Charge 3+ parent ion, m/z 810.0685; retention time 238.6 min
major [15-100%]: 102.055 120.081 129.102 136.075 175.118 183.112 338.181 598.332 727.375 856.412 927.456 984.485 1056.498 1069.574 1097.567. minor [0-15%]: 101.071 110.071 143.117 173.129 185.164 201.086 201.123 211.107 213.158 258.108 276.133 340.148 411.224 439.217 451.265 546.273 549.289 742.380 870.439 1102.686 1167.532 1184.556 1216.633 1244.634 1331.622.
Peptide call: (pyro)-QVEVFRQNLFQEAEEFLYR
Confidence: 0.99
Mods: cyclisation to pyroglutamate on the N-terminus; Matched intensity: 85%; Backbone bonds with an ion: 16 of 18; Organism: Homo sapiens; Order taken from the database: Q1-V2, F5-R6
Ion assignments:
  101.071 imm. Q
  102.055 imm. E
  120.081 imm. F
  136.075 imm. Y
  175.118 y1
  183.112 a2
  201.086 int(EA)
  211.107 b2
  258.108 int(QE)
  276.133 int(FQ)
  338.181 y2
  340.148 b3
  411.224 a4
  439.217 b4
  451.265 y3
  546.273 int(FRQN)
  549.289 b9²⁺
  598.332 y4
  727.375 y5
  742.380 b6
  856.412 y6
  870.439 b7
  927.456 y7
  984.485 b8
  1056.498 y8
  1069.574 a9
  1097.567 b9
  1167.532 y9-NH3
  1184.556 y9
  1244.634 b10
  1331.622 y10

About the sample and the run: Derived from Homo sapiens. Recorded for this sample: material: peripheral blood mononuclear cells; treatment: inflammatory stimulation plus dexamethasone; extract: cytoplasmic proteins. The enzyme used for digestion was trypsin. The experiment used HCD for fragmentation.